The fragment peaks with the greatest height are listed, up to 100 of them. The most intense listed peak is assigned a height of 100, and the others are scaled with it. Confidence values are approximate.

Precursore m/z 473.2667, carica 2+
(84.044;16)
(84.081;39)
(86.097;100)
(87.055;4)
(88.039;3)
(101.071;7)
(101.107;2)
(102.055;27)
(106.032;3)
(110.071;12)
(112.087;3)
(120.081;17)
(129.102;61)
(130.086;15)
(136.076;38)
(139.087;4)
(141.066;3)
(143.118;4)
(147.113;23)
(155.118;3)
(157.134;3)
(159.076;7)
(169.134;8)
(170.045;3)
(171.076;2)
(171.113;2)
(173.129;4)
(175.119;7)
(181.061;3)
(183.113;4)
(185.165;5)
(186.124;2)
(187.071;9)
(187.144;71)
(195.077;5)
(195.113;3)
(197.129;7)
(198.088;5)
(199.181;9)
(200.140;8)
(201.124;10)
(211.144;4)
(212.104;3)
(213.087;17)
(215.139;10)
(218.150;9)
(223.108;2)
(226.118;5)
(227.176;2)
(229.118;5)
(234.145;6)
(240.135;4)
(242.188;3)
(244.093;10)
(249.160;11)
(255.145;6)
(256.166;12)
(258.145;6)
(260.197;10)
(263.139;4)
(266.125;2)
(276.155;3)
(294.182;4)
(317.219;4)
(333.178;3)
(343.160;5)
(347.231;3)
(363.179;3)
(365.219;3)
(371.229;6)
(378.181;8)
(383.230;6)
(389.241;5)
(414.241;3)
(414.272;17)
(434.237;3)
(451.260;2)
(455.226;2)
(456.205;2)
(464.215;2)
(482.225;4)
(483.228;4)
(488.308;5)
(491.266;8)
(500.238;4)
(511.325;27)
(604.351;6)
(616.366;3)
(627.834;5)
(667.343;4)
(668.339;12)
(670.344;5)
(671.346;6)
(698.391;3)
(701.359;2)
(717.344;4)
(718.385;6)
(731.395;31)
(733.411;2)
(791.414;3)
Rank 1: TIN[Deamidated]NLEIK
Confidence: 0.90
Next best: TINN[Deamidated]LEIK (0.10)
The doubt is over which residue is modified.
Precursor error: +1.0 ppm
Share of listed intensity explained: 47%
Neutral mass: 944.519 Da
Assignments under the best match: 147.113 = y1; 260.197 = y2; 389.241 = y3; 616.366 = y5; 731.395 = y6; 215.139 = b2; 129.102 = y1-H2O; 130.086 = y1-NH3; 242.188 = y2-H2O; 371.229 = y3-H2O; 197.129 = b2-H2O; 187.144 = a2; 343.160 = internal IN[Deamidated]N; 84.044 = Imm-E-H2O; 84.081 = Imm-K-NH3; 86.097 = Imm-L/I; 87.055 = Imm-N; 101.107 = Imm-K; 102.055 = Imm-E

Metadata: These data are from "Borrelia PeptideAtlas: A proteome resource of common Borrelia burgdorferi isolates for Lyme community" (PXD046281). Taxonomy: Borreliella burgdorferi. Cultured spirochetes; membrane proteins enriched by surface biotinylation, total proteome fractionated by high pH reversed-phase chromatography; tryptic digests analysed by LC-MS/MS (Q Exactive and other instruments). Recorded for this sample: run type: fraction series; strain: B31-5A4; extract: total proteome, high pH reversed-phase fractionation; fraction: fraction 14.